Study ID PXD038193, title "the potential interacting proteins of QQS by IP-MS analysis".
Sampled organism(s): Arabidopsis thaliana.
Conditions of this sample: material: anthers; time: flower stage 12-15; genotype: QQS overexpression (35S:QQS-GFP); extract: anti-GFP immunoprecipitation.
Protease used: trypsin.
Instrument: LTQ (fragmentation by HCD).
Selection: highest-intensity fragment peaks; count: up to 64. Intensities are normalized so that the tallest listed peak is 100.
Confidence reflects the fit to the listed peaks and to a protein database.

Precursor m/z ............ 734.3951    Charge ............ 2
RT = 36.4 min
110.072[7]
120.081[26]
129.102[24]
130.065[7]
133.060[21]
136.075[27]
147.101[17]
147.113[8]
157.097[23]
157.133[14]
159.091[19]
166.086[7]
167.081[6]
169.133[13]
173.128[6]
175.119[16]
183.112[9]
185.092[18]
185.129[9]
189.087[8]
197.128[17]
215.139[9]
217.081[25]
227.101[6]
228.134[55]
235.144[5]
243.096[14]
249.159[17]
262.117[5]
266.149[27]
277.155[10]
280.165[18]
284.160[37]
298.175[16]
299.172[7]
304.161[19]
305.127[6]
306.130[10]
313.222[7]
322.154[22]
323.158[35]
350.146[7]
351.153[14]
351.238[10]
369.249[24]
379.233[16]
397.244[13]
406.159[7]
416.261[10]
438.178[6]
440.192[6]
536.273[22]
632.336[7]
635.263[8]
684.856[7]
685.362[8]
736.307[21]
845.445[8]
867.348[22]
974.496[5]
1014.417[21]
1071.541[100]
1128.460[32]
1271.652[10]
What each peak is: 175.12 (y1+); 416.26 (y3+); 632.34 (y5+); 845.45 (y7+); 974.50 (y8+); 1071.54 (y9+); 536.27 (y9++); 1271.65 (y11+); 684.86 (y12++); 197.13 (b2+); 284.16 (b3+); 397.24 (b4+); 266.15 (b3-H2O+); 379.23 (b4-H2O+); 169.13 (a2+); 369.25 (a4+); 280.17 (PSI-H2O internal); 298.18 (PSI internal); 685.36 (y12++ M+1)
Call: VPSIPENVTDQIR
P(correct): 0.99
Also possible: nothing close
PTMs: none
Formula: C63H106N18O22
Matched intensity: 36%
Probably co-isolated: GVAINFMTSEDER (2+, m/z 734.84): 157.10 (b2+); 228.13 (b3+); 304.16 (y2+); 635.26 (y5+); 736.31 (y6+); 867.35 (y7+); 1014.42 (y8+); 1128.46 (y9+)